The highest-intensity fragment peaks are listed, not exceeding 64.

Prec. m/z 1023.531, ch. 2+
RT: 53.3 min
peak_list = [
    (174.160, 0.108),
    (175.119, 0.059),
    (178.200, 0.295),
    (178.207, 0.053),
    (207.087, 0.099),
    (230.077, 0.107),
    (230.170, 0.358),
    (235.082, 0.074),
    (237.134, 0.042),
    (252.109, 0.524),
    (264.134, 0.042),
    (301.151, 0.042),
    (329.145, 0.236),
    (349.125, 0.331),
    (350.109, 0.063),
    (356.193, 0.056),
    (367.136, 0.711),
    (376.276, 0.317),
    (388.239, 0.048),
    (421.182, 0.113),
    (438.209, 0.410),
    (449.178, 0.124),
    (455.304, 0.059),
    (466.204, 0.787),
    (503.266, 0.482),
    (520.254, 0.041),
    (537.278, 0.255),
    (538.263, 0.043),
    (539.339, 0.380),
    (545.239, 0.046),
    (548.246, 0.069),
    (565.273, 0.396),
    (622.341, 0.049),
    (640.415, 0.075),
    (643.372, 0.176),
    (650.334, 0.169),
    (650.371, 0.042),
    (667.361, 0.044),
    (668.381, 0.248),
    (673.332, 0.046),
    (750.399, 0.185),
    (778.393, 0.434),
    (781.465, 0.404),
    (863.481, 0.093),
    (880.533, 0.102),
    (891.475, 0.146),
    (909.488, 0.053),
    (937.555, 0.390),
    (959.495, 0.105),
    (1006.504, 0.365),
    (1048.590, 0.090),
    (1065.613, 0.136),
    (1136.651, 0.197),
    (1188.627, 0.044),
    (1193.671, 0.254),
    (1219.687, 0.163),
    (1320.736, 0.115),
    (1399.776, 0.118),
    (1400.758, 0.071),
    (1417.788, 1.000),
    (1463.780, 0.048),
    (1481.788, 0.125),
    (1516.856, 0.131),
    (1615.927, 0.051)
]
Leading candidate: HNDVVPTM(+15.99)AQGVLEYK(+229.16) (50%) / HNDVVPTM(+15.99)AQGVIEYK(+229.16) (50%)
The I/L forms fit the peaks equally well.
Precursor neutral mass: 2045.047 Da
Labelled peaks for the first candidate: int(ND) at 230.077; intact tag at 230.170; b2-NH3 at 235.082; b2 at 252.109; int(NDV) at 329.145; b3-H2O at 349.125; b3-NH3 at 350.109; int(AQGV) at 356.193; b3 at 367.136; y1 at 376.276; a4 at 438.209; b4-NH3 at 449.178; b4 at 466.204; a5 at 537.278; y2 at 539.339; int(PTM(+15.99)AQ) at 545.239; b5-NH3 at 548.246; b5 at 565.273; y3-H2O at 650.371; y3 at 668.381; y4 at 781.465; y5 at 880.533; y6 at 937.555; y7-NH3 at 1048.590; y7 at 1065.613; y8 at 1136.651; y9-CH4SO at 1219.687; y10-CH4SO at 1320.736; y11-CH4SO at 1417.788; y11-H2O at 1463.780; y11 at 1481.788; y12-CH4SO at 1516.856; y13-CH4SO at 1615.927

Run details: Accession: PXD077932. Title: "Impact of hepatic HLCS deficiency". The sample originates from Mus musculus. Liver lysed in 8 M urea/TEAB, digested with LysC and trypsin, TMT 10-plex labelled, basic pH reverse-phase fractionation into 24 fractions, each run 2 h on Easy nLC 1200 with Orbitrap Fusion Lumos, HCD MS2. Experimental condition: run type: fraction series; material: liver; genotype: Hlcs floxed; time: 24 h fasted; tmt mix: eGFP-injected control and iCre-injected Hlcs liver knockout; fraction: 19. Proteins were cut into peptides with trypsin. Acquisition details: instrument Orbitrap Fusion Lumos, fragmentation HCD.